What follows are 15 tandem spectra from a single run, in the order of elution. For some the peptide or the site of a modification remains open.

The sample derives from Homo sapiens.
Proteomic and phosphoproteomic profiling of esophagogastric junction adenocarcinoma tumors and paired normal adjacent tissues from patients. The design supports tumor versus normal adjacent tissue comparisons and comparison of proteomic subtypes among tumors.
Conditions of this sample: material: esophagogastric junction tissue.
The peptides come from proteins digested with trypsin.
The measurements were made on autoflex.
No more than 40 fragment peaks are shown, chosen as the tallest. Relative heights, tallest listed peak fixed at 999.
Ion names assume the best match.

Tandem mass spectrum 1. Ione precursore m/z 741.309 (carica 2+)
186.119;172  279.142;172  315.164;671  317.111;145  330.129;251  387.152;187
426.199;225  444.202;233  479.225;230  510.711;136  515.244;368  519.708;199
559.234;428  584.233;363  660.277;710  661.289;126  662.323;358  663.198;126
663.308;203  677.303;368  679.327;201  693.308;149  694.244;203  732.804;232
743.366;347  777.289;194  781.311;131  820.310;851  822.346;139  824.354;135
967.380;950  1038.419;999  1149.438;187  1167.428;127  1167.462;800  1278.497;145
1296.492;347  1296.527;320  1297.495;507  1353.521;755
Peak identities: none made
Rank 1: none found

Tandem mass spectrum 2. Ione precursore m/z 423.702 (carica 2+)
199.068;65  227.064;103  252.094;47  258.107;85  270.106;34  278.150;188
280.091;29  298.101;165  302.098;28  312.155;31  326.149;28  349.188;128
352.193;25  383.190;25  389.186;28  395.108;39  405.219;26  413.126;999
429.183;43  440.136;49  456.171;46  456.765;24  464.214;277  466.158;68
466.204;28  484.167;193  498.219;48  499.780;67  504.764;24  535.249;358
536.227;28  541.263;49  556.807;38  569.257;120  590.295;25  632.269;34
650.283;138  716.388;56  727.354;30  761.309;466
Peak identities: y2 278.150 | y3 349.188 | y4 464.214 | y5 535.249 | y6 650.283 | b3 312.155 | b4 383.190 | b5 498.219 | b6 569.257 | y6-H2O 632.269 | T[Dehydrated]DA-H2O internal 252.094 | ADA internal 258.107 | T[Dehydrated]DA internal 270.106 | DAD internal 302.098
Rank 1: LT[Dehydrated]DADAMK
Certainty: fairly confident, 85%
Alternative assignments: another sequence or form [doubtful, 15%]
Modifications: dehydration on T2; Backbone bonds with an ion: 5 of 7; Source protein: ATP synthase F(1) complex subunit alpha, mitochondrial (ATP5F1A, P25705); Residues: 263-270; Order not shown by the fragments: L1-T2, M7-K8

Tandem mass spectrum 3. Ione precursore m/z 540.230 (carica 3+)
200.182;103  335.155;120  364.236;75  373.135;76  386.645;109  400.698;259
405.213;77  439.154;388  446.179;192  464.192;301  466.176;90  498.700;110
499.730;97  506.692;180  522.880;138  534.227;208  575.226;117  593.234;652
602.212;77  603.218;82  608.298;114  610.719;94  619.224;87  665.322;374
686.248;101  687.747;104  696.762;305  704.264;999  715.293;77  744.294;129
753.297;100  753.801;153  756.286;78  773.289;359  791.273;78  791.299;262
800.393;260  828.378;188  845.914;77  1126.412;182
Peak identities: y2 335.155 | y3 464.192 | y4 593.234 | y5 704.264 | y6 791.299 | y9 1126.412 | y11++ 696.762 | y12++ 753.297 | b3 364.236 | b5 608.298 | b6 665.322 | b7 828.378 | y3-H2O 446.179 | y4-H2O 575.226 | y5-H2O 686.248 | y6-H2O 773.289 | y10-H2O++ 619.224 | y11-H2O++ 687.747 | y12-H2O++ 744.294 | a7 800.393 | precursor-H2O+++ 534.227 | HEDG internal 439.154 | y12++ 13C 753.801
Rank 1: IIHEDGYSE[Dehydrated]EEC[Carbamidomethyl]R
Certainty: fairly confident, 85%
Alternative assignments: another sequence or form [doubtful, 15%]
Modifications: dehydration on E9 and carbamidomethylation on C12; Backbone bonds with an ion: 11 of 12; Source protein: Guanine nucleotide-binding protein G(i) subunit alpha-2 (GNAI2, P04899); Residues: 55-67; Order not shown by the fragments: C12-R13

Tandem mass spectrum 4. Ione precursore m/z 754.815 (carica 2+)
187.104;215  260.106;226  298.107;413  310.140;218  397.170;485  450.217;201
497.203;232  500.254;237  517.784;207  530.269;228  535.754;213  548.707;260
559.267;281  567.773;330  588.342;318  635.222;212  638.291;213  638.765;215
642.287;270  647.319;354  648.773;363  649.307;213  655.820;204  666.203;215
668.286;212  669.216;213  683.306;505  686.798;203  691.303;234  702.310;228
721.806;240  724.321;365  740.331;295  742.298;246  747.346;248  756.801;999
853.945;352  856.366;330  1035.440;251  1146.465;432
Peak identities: none made
Rank 1: unknown

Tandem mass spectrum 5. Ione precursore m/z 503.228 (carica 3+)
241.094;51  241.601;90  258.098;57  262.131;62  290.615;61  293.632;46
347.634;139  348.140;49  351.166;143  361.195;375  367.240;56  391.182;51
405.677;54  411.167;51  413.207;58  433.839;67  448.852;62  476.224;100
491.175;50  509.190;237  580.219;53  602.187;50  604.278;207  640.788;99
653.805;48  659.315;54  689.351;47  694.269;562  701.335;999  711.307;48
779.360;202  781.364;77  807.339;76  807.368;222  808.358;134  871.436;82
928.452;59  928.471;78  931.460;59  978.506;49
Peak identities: y2 361.195 | y3 476.224 | y4 604.278 | y5 701.335 | y5++ 351.166 | y7 871.436 | y8 928.471 | b4 509.190 | b5 580.219 | b5++ 290.615 | b7 694.269 | b7++ 347.634 | b8 807.368 | b4-H2O 491.175 | a8 779.360
Rank 1: QC[Carbamidomethyl]T[Dehydrated]HAGGLPQDWR
Certainty: fairly confident, 85%
Alternative assignments: another sequence or form [doubtful, 15%]
Modifications: carbamidomethylation on C2 and dehydration on T3; Backbone bonds with an ion: 8 of 12; Source protein: Mucin-5AC (MUC5AC, P98088); Residues: 317-329; Order not shown by the fragments: Q1-H4, W12-R13

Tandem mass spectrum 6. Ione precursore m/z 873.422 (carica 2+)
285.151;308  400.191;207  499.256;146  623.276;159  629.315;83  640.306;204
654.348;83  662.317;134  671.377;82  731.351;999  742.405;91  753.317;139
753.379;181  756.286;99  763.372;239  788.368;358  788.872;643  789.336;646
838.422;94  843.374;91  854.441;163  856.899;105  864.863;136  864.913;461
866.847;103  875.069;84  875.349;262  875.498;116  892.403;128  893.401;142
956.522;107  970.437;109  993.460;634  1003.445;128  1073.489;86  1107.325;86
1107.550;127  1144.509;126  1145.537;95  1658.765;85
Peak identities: y3 400.191 | y4 499.256 | y5 662.317 | y6 763.372 | y7 892.403 | y8 993.460 | y13++ 731.351 | y14++ 788.368 | b3 285.151 | b7 640.306 | b8 753.379 | b9 854.441 | b7-NH3 623.276 | precursor-NH3++ 864.913 | y14++ 13C 788.872 | y7 13C 893.401
Rank 1: VANPSGNLTETYVQD[Dehydrated]R
Certainty: fairly confident, 85%
Alternative assignments: another sequence or form [doubtful, 15%]
Modifications: dehydration on D15; Backbone bonds with an ion: 9 of 15; Source protein: Filamin-A (FLNA, P21333); Residues: 1297-1312; Order not shown by the fragments: V1-A2, P4-N7, Q14-R16

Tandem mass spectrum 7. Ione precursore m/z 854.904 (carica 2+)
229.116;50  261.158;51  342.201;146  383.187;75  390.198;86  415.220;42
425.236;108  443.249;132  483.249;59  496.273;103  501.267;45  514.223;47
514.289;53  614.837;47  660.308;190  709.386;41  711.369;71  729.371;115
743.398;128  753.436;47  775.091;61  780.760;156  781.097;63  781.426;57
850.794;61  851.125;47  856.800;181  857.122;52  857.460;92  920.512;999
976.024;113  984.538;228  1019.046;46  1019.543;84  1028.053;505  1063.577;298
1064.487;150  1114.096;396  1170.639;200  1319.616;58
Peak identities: y11 1064.487 | y14 1319.616 | y14++ 660.308 | b2 261.158 | b3 390.198
Rank 1: FLEPASPGGC[Carbamidomethyl]VAMSTGK
Certainty: tentative, 50%
Alternative assignments: another sequence or form [tentative, 50%]

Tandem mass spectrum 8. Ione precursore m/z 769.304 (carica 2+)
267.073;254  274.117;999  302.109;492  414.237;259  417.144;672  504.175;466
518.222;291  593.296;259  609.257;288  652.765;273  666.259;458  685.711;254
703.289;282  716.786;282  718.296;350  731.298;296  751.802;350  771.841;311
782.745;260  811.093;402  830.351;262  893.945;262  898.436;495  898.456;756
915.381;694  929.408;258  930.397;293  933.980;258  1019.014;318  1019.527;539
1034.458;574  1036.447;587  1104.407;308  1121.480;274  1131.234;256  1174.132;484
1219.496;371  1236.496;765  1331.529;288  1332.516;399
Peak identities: y9 1034.458 | y10 1121.480 | y11 1236.496 | b2 302.109 | b3 417.144 | b4 504.175 | b11 1331.529 | b11++ 666.259 | b12++ 716.786 | a2 274.117
Rank 1: DWDSPYSHDLDTS
Certainty: leaning, 80%
Alternative assignments: another sequence or form [doubtful, 20%]

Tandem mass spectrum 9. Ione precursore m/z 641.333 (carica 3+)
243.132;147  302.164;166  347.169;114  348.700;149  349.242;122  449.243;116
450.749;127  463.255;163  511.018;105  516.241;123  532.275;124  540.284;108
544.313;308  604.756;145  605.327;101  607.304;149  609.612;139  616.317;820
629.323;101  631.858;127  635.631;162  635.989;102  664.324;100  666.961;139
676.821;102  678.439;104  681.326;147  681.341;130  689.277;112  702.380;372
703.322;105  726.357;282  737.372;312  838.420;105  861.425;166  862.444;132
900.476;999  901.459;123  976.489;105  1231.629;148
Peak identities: y5 605.327 | y6 702.380 | y8 900.476 | y8++ 450.749 | y9++ 532.275 | y11 1231.629 | y11++ 616.317 | y13++ 737.372 | y15++ 861.425 | b4 449.243 | y11-H2O++ 607.304 | b5-H2O 544.313 | LE internal 243.132
Rank 1: SITFLEPAYPTPGHVHR
Certainty: fairly confident, 90%
Modifications: none; Backbone bonds with an ion: 7 of 16; Source protein: Laminin subunit alpha-5 (LAMA5, O15230); Residues: 1743-1759; Order not shown by the fragments: S1-I2, T3-F4, L5-E6, P7-A8, P10-T11, G13-R17

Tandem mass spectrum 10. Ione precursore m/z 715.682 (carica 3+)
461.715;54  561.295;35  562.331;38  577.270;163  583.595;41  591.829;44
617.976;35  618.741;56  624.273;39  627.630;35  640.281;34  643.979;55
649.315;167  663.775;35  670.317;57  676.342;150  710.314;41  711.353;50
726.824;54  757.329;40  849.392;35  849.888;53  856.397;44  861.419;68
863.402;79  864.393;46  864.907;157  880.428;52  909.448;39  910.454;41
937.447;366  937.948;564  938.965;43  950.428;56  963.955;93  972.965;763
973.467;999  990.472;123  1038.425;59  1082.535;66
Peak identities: y10 1082.535 | y16++ 880.428 | y18++ 937.447 | y19++ 972.965 | b10 950.428 | y19-H2O++ 963.955 | b15-H2O++ 710.314 | y18++ 13C 937.948 | y19++ 13C 973.467
Rank 1: SIAGGTDNPHIGDDSSIFITK
Certainty: fairly confident, 85%
Alternative assignments: another sequence or form [doubtful, 15%]
Modifications: none; Backbone bonds with an ion: 5 of 20; Source protein: Disks large homolog 1 (DLG1, Q12959); Residues: 237-257; Order not shown by the fragments: S1-I2, T6-H10, G12-K21

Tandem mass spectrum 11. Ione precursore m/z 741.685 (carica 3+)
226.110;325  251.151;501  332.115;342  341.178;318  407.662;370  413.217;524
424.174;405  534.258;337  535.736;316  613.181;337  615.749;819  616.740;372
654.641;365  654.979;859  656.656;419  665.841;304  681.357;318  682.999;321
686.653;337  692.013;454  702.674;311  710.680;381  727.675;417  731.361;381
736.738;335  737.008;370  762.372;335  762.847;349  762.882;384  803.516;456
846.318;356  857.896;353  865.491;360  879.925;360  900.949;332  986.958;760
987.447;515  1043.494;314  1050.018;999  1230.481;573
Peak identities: y10 1230.481 | y10++ 615.749 | y17++ 986.958 | y18++ 1043.494 | b2 251.151 | b6 681.357 | b6++ 341.178 | b16++ 900.949
Rank 1: HITDTLALKPMNC[Carbamidomethyl]PAHC[Carbamidomethyl]LM
Certainty: leaning, 80%
Alternative assignments: another sequence or form [doubtful, 20%]

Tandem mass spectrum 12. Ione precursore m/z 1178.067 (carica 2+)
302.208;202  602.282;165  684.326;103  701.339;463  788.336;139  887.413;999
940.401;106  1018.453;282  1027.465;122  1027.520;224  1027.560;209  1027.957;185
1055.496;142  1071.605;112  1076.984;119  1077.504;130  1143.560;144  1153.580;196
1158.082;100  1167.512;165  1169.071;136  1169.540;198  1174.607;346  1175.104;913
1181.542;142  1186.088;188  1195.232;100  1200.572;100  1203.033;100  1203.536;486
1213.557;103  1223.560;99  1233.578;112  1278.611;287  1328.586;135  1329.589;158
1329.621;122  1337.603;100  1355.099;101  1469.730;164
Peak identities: y3 302.208 | y10 1027.520 | b6 602.282 | b7 701.339 | b9 887.413 | b11 1055.496 | b13 1213.557 | b14 1328.586 | b7-NH3 684.326 | precursor-H2O++ 1169.071 | precursor-NH3++ 1169.540 | b14 13C 1329.589
Rank 1: LSQSGEVGEPAGTDPGLDDLDVAL
Certainty: fairly confident, 90%
Modifications: none; Backbone bonds with an ion: 7 of 23; Source protein: Fermitin family homolog 3 (FERMT3, Q86UX7); Residues: 304-327; Order not shown by the fragments: L1-E6, G8-E9, P10-A11, G12-T13, P15-D21, V22-L24

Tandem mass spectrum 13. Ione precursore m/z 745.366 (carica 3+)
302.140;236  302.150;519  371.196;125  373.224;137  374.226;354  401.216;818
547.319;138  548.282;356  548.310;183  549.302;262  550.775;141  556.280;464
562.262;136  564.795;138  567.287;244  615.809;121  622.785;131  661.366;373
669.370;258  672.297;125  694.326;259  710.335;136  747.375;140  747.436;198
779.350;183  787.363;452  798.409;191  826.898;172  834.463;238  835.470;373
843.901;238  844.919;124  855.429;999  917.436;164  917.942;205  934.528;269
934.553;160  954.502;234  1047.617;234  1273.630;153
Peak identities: y5 556.280 | y6 669.370 | y7 798.409 | y8 855.429 | y9 954.502 | y11++ 564.795 | y14++ 694.326 | y15++ 787.363 | y16++ 843.901 | y17++ 917.436 | b3 302.150 | b4 401.216 | b5 548.282 | b6 661.366 | a4 373.224 | FLWD internal 562.262 | y17++ 13C 917.942
Rank 1: [Delta:H(2)C(2)]-FGAVFLWDSGSSVGEITGHNK
Certainty: fairly confident, 90%
Modifications: an acetaldehyde adduct on the N-terminus; Backbone bonds with an ion: 11 of 20; Source protein: WD repeat-containing protein 1 (WDR1, O75083); Residues: 127-147; Order not shown by the fragments: F1-A3, D8-G10, T17-K21

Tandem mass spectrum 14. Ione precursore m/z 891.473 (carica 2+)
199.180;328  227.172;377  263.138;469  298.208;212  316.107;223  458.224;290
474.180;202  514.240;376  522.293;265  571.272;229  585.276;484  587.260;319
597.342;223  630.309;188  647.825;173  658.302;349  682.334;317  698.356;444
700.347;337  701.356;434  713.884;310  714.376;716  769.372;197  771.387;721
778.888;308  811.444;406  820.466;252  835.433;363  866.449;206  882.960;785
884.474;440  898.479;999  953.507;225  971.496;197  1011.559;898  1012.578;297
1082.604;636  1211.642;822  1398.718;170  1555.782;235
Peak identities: y2 263.138 | y4 514.240 | y5 585.276 | y6 698.356 | y7 811.444 | y8 898.479 | y9 1011.559 | y10 1082.604 | y11 1211.642 | y15 1555.782 | b2 227.172 | b3 298.208 | b7 700.347 | b8 771.387 | b9 884.474 | b10 971.496 | y15-H2O++ 769.372 | b7-H2O 682.334 | b9-H2O 866.449 | b10-H2O 953.507 | a2 199.180 | precursor-NH3++ 882.960
Rank 1: LLASDAEALSLLAHNPF
Certainty: confident, 99%
Modifications: none; Backbone bonds with an ion: 11 of 16; Source protein: Lipase maturation factor 1 (LMF1, Q96S06); Residues: 487-503; Order not shown by the fragments: S4-A6, H14-N15, P16-F17

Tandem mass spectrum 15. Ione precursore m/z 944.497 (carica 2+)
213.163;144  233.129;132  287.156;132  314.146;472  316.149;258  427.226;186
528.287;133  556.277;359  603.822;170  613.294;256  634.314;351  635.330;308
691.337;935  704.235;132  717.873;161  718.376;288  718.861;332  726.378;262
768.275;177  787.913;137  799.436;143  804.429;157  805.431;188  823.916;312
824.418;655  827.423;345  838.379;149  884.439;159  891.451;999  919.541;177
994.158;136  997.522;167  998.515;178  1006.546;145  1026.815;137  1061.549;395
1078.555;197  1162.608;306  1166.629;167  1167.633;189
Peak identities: y5 634.314 | y6 691.337 | y7 804.429 | y8 891.451 | y10 1061.549 | y11 1162.608 | y15++ 787.913 | b2 314.146 | b3 427.226 | b4 556.277 | b5 613.294 | b6 726.378 | b7 827.423 | b8 884.439 | b9 997.522
Rank 1: [Delta:H(2)C(2)]-TWIEGLTGLSIGPDFQK
Certainty: fairly confident, 90%
Modifications: an acetaldehyde adduct on the N-terminus; Backbone bonds with an ion: 11 of 16; Source protein: Calponin-2 (CNN2, Q99439); Residues: 36-52; Order not shown by the fragments: T1-W2, P13-K17